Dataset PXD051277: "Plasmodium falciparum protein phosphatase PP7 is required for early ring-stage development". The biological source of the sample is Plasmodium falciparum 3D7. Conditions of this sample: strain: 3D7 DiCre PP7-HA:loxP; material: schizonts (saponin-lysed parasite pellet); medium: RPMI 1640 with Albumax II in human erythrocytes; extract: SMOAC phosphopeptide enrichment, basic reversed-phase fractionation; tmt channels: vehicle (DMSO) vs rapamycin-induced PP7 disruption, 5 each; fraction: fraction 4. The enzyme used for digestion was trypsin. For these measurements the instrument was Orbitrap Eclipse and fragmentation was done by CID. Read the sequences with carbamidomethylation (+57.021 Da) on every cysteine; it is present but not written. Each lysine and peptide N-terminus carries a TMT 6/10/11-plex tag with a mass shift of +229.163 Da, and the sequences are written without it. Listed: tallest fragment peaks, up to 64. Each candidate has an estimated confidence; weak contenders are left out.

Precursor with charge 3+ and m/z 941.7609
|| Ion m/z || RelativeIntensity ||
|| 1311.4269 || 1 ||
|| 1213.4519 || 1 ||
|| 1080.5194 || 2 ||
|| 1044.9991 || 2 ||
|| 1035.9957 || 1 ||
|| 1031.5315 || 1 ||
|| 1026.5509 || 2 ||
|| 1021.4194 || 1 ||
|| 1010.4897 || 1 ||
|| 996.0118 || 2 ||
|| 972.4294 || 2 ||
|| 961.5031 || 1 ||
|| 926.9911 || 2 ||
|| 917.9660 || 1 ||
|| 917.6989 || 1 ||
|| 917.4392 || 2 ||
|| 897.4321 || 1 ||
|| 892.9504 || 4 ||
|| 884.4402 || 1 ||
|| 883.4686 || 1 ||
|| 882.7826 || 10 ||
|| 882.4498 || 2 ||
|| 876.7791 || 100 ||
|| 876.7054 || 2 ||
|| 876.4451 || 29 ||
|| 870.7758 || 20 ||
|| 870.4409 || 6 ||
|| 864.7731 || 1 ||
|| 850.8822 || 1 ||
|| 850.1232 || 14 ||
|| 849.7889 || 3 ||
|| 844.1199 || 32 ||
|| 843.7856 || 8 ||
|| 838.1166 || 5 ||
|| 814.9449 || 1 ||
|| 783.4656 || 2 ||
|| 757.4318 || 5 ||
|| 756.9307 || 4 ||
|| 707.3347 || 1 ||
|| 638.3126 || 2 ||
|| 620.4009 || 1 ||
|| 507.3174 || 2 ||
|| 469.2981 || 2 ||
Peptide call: GS(ph)IAS(ph)S(ph)SHDKENEYIMK (uncertain); alternatively GS(ph)IAS(ph)SS(ph)HDKENEYIMK (outside chance); alternatively GS(ph)IASS(ph)S(ph)HDKENEYIMK (outside chance)
Source protein: CCAAT-box DNA binding protein subunit B (PF3D7_0618000, C6KT20) | Location: 294-310 | Protein's organism: Plasmodium falciparum | Measured neutral mass: 2822.261 Da
Interpreted peaks (first sequence): {"507.3174": "y(2)", "620.4009": "y(3)", "783.4656": "y(4)", "1026.5509": "y(6)", "756.9307": "y(8)++", "638.3126": "b(4)", "1311.4269": "b(9)", "469.2981": "b(3)-H3PO4", "707.3347": "b(5)-H3PO4", "1213.4519": "b(9)-H3PO4", "757.4318": "y(8)++ iso1"}